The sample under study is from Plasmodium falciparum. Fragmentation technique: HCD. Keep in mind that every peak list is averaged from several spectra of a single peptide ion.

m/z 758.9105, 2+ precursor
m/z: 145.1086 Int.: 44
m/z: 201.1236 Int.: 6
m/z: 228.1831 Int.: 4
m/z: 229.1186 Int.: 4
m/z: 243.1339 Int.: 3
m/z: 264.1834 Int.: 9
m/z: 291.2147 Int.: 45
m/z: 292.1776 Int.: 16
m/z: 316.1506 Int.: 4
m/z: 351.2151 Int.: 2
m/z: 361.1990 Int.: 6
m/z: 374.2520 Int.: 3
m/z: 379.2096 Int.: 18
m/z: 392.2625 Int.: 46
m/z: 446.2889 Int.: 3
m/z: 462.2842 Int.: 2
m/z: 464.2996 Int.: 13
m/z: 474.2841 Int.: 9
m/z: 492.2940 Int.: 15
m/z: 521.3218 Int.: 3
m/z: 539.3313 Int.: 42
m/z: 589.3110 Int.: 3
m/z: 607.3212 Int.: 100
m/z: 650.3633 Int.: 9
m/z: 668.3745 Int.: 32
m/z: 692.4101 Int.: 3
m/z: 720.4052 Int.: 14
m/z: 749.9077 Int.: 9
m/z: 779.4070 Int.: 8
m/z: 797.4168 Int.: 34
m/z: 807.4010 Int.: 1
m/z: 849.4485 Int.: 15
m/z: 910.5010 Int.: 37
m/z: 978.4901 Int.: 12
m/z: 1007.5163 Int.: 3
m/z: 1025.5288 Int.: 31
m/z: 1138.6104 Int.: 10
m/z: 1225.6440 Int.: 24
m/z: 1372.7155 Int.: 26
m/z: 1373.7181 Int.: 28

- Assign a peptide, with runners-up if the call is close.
  (+144.10)-FSIDIEEFTK(+144.10)
How sure: 99%

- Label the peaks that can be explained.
  whole tag (145.1086), internal SI (201.1236), internal ID (229.1186), internal IE (243.1339), a1 (264.1834), y1 (291.2147), b1 (292.1776), internal SID (316.1506), a2 (351.2151), b2-H2O (361.1990), y2-H2O (374.2520), b2 (379.2096), y2 (392.2625), a3 (464.2996), b3-H2O (474.2841), b3 (492.2940), y3-H2O (521.3218), y3 (539.3313), b4-H2O (589.3110), b4 (607.3212), y4-H2O (650.3633), y4 (668.3745), a5 (692.4101), b5 (720.4052), p-H2O++ (749.9077), y5-H2O (779.4070), y5 (797.4168), b6 (849.4485), y6 (910.5010), b7 (978.4901), y7-H2O (1007.5163), y7 (1025.5288), y8 (1138.6104), y9 (1225.6440)

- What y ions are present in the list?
  y1, y2, y3, y4, y5, y6, y7, y8 and y9.

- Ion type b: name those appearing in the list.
  b1, b2, b3, b4, b5, b6 and b7.

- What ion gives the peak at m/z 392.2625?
  Ion: y2. m/z: 392.2625. Corresponds to the last 2 residues (TK), charge 1+.